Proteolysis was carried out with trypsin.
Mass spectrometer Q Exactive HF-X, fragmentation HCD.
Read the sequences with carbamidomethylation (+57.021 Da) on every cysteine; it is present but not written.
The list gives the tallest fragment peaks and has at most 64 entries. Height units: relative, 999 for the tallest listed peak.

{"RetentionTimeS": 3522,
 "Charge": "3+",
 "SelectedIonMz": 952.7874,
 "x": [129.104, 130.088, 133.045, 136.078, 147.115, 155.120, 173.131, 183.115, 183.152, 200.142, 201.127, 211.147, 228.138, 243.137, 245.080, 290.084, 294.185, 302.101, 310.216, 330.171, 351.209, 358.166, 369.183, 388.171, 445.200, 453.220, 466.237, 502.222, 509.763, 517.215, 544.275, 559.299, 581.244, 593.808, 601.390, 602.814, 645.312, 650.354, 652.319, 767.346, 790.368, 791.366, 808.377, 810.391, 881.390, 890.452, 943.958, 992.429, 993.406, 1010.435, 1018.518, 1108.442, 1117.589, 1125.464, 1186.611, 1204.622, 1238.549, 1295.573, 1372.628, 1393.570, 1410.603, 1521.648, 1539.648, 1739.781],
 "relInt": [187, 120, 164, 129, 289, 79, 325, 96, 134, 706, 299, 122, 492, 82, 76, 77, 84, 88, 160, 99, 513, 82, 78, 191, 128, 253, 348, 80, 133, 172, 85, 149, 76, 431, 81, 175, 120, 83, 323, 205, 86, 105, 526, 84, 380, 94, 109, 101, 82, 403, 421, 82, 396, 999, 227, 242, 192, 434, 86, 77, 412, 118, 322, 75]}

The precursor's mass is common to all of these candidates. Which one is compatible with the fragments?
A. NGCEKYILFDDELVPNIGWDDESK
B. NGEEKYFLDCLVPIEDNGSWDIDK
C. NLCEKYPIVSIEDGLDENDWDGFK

C, NLCEKYPIVSIEDGLDENDWDGFK.

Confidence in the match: 0.99
Assigned peaks:
y1 +K 147.115
y2 +F 294.185
y3 +G 351.209
y4 +D 466.237
y5 +W 652.319
y6 +D 767.346
y7 +N 881.390
y8 +E 1010.435
y9 +D 1125.464
y10 +L 1238.549
y11 +G 1295.573
y12 +D 1410.603
y13 +E 1539.648
b2 +NL 228.138
b3 +C 388.171
b4 +E 517.215
b5 +K 645.312
b6 +Y 808.377
b7²⁺ +P 453.220
b8 +I 1018.518
b8²⁺ 509.763
b9 +V 1117.589
b9²⁺ 559.299
b10 +S 1204.622
b10²⁺ 602.814
y1-H2O 129.104
y1-NH3 130.088
y8-H2O 992.429
y8-NH3 993.406
y9-NH3 1108.442
y12-NH3 1393.570
y13-H2O 1521.648
b6-H2O 790.368
b10-H2O 1186.611
b10-H2O²⁺ 593.808
b11-H2O²⁺ 650.354
a2 200.142
int. SI-CO 173.131
int. SI-H2O 183.115
int. PI-CO 183.152
int. SI 201.127
int. PI 211.147
int. IE 243.137
int. ED 245.080
int. CE 290.084
int. EDG 302.101
int. PIV 310.216
int. SIE 330.171
int. IED 358.166
int. SIED 445.200
int. CEKY 581.244
imm(C(cam)) 133.045
imm(Y) 136.078